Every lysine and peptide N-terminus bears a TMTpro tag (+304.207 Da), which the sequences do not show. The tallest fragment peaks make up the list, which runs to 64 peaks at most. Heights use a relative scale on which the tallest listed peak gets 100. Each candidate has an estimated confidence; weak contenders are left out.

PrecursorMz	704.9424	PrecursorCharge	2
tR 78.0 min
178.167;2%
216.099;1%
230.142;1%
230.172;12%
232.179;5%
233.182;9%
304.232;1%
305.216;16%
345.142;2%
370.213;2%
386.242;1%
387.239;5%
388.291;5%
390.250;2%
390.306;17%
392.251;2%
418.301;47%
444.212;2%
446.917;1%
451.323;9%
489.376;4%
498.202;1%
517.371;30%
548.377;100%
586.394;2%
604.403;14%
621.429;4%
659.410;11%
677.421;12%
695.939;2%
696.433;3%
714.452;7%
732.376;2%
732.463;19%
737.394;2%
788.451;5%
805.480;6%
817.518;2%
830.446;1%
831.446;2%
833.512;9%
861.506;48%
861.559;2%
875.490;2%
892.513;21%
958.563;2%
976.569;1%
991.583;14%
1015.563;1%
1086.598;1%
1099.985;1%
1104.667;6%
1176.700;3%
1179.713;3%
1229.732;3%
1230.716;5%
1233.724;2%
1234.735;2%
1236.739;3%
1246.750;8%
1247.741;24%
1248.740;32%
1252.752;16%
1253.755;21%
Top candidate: LVSQEPK
ID confidence: 99%
Mods: only the fixed ones
Formula: C51[13C]14H111N11[15N]4O18
Calculated mass: 1407.8583 Da
Mass error: +8.5 ppm
Backbone bonds with an ion: 6 of 6
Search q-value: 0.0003
Precursor neutral mass: 1407.870 Da
Residues the ladder does not order: none
Annotated peaks: 451.323 [y1], 548.377 [y2], 677.421 [y3], 805.480 [y4], 892.513 [y5], 991.583 [y6], 418.301 [b1], 517.371 [b2], 604.403 [b3], 732.463 [b4], 861.506 [b5], 958.563 [b6], 659.410 [y3-H2O], 788.451 [y4-NH3], 875.490 [y5-NH3], 586.394 [b3-H2O], 714.452 [b4-H2O], 390.306 [a1], 489.376 [a2], 833.512 [a5], 695.939 [parent-H2O(2+)], 696.433 [parent-NH3(2+)], 216.099 [internal SQ], 345.142 [internal SQE], 444.212 [internal VSQE], 305.216 [tag ion]

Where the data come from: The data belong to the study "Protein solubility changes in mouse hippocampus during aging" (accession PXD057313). Sample from Mus musculus. Sample conditions: run type: fraction series; material: hippocampus; fraction: 1. Proteins were digested with trypsin. Instrument used: Orbitrap Exploris 480. Fragmentation used: HCD.